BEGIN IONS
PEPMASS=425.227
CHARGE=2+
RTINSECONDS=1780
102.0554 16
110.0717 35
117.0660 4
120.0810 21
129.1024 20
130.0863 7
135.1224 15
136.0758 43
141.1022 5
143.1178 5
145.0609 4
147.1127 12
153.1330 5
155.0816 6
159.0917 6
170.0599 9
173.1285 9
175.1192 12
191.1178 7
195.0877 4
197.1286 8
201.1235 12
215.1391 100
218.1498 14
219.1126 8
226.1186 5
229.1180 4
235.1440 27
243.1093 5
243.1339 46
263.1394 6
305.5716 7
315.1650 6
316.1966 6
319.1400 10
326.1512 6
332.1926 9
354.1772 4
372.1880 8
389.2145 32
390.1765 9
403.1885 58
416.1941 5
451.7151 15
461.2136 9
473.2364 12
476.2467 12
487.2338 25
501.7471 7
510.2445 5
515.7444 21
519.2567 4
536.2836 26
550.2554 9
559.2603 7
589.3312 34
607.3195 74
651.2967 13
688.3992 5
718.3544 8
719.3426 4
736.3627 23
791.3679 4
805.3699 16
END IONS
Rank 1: LEAFGNAK
Reliability: high, 99%
Close rivals: nothing close
Calculated monoisotopic mass: 848.4392 Da
Explained intensity: 49%
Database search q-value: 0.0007
Peptide ends: one end was not made by the enzyme
Peaks accounted for: {"a2+": 215.1391, "y6+": 607.3195, "b2+": 243.1339, "y4+": 389.2145, "y5+": 536.2836, "y7+": 736.3627, "F immonium": 120.0810, "y1-H2O+": 129.1024, "E immonium": 102.0554, "y2+": 218.1498, "y1+": 147.1127, "y2-NH3+": 201.1235, "internal FGN": 319.1400, "y3+": 332.1926, "internal AFGN": 390.1765, "y4-NH3+": 372.1880, "y7-H2O+": 718.3544, "internal AF": 219.1126, "y1-NH3+": 130.0863, "internal AF-CO": 191.1178, "y3-NH3+": 315.1650, "internal GNA": 243.1093, "y7-NH3+": 719.3426, "y5-NH3+": 519.2567}

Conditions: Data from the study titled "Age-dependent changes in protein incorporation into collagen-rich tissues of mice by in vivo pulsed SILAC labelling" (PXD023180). The origin of the sample is Mus musculus. Sample conditions: treatment: pulsed SILAC heavy lysine diet. The protease here was trypsin. Spectra were acquired by HCD fragmentation.